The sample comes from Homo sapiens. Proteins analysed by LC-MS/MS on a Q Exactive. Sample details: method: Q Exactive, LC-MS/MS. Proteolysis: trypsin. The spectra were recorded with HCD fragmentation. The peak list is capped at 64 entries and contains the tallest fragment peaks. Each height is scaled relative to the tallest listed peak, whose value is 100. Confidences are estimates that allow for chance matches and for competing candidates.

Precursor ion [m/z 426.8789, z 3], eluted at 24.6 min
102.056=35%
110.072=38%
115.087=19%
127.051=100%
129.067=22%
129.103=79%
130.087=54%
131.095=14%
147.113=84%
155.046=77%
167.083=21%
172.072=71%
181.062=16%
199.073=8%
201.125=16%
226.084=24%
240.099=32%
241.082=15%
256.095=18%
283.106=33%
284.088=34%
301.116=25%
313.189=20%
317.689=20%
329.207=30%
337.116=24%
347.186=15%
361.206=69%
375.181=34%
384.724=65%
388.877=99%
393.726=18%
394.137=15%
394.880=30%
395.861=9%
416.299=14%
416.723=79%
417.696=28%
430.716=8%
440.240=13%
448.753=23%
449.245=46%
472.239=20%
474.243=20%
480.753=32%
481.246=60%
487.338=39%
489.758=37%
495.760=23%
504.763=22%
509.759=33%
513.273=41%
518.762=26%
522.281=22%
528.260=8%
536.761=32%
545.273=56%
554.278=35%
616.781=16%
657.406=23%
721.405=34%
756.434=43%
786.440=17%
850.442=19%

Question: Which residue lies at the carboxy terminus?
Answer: K (lysine).

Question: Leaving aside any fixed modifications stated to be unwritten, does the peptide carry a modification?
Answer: Yes, namely oxidation on M7.

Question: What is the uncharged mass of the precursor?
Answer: Neutral mass: 1277.615 Da; formula: (m/z − 1.00728) × 3.

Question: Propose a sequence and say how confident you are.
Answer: GNEQESM(ox)ARLK, very high

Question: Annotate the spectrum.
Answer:
102.056 immonium E
129.103 y1-H2O
130.087 y1-NH3
147.113 y1
155.046 b2-NH3
172.072 b2
283.106 b3-H2O
284.088 b3-NH3
301.116 b3
317.689 y5(2+)
329.207 y6-CH4SO(2+)
361.206 y6(2+)
375.181 internal-M(ox)AR
416.299 y3
416.723 y7-H2O(2+)
480.753 y8-H2O(2+)
481.246 y8-NH3(2+)
487.338 y4
489.758 y8(2+)
522.281 y9-CH4SO(2+)
545.273 y9-H2O(2+)
554.278 y9(2+)
657.406 y6-CH4SO
721.405 y6
850.442 y7

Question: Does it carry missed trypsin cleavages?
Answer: Cleavage was missed after R9, for a total of 1.

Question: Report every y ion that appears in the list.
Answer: y1, y3, y4, y5, y6, y7, y8 and y9.